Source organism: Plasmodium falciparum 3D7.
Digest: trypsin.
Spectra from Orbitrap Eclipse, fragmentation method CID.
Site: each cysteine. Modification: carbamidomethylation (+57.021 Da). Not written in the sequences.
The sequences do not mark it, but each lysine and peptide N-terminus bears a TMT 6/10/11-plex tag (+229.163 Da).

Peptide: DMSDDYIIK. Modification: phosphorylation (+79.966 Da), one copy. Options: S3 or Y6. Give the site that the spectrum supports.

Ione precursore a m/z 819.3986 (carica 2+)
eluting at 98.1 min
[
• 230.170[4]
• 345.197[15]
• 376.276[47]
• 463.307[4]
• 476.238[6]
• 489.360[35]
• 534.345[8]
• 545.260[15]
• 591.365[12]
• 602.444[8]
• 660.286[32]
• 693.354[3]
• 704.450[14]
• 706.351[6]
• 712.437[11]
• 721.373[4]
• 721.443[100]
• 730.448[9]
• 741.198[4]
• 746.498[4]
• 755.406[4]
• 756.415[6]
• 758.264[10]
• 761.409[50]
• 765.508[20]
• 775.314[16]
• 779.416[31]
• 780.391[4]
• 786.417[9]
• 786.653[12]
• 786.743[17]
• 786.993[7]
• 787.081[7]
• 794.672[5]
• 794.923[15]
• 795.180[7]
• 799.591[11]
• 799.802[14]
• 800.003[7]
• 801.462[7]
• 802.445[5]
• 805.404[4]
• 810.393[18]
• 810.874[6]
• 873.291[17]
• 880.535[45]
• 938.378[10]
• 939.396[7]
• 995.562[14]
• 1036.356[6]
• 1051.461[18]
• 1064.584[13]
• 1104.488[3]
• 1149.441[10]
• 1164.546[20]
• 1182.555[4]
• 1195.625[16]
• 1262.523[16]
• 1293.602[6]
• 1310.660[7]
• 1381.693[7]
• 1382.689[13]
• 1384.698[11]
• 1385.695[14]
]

The ions y4 at 765.508, b5 at 873.291 and y5 at 880.535 fit S3 and not Y6. Position of the modification: S3. Written out: DMS[+79.9663]DDYIIK.

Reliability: 0.99
Ion assignments:
* 376.276 = y1
* 880.535 = y5
* 489.360 = y2
* 660.286 = b4-H3PO4
* 1164.546 = b8-H3PO4
* 765.508 = y4
* 810.393 = parent-H2O++
* 1051.461 = b7-H3PO4
* 873.291 = b5
* 775.314 = b5-H3PO4
* 1195.625 = y8-H3PO4
* 1262.523 = b8
* 545.260 = b3-H3PO4
* 345.197 = b1
* 995.562 = y6
* 1064.584 = y7-H3PO4
* 758.264 = b4
* 938.378 = b6-H3PO4
* 1149.441 = b7
* 602.444 = y3
* 476.238 = b2
* 1293.602 = y8
* 1036.356 = b6
* 230.170 = whole tag